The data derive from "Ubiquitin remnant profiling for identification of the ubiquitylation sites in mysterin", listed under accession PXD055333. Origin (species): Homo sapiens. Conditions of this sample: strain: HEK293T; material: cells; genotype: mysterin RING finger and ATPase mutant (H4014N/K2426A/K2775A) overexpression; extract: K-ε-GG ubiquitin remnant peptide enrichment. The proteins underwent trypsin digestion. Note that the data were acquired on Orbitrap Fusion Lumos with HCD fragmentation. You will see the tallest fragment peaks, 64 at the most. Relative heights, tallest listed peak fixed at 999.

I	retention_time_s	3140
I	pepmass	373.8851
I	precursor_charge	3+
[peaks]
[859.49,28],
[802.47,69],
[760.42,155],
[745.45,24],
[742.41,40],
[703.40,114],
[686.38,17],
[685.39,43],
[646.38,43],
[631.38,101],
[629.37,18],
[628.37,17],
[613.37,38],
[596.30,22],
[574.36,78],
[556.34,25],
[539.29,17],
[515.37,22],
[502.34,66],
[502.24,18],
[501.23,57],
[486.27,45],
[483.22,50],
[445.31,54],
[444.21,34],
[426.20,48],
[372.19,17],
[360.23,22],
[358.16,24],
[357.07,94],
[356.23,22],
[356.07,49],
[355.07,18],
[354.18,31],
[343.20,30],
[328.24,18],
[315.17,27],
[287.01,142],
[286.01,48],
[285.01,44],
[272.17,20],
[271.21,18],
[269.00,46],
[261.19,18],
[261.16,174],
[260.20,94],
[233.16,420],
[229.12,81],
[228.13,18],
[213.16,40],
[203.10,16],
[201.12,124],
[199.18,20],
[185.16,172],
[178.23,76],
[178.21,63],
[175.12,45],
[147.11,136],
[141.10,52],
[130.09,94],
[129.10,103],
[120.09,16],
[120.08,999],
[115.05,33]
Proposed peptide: FLVEEK(gg)IK (0.99)
Modified residues: a diglycine remnant of ubiquitin on K6
Theoretical neutral mass: 1118.6336 Da
Mass error: -0.1 ppm
Intensity explained: 66%
Backbone bonds with an ion: 6 of 7
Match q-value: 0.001
Protein: Ubiquitin carboxyl-terminal hydrolase 5 (USP5, P45974)
Location: 463-470
Neutral mass: 1118.633 Da
Order not fixed by the main ion series: F1-L2
Ion assignments: y1 +K (147.11), y2 +I (260.20), y3 +K(gg) (502.34), y4 +E (631.38), y5 +E (760.42), y6 +V (859.49), b2 +FL (261.16), b3 +V (360.23), y1-18 (129.10), y1-17 (130.09), y4-18 (613.37), y5-18 (742.41), a2 (233.16), int LV-28 (185.16), int VE-28 (201.12), int LV (213.16), int VE (229.12), int K(gg)I-28 (328.24), int EK(gg)-18 (354.18), int K(gg)I (356.23), int VEE (358.16), int EK(gg) (372.19), int EEK(gg)-18 (483.22), int EEK(gg) (501.23), imm(F) (120.08)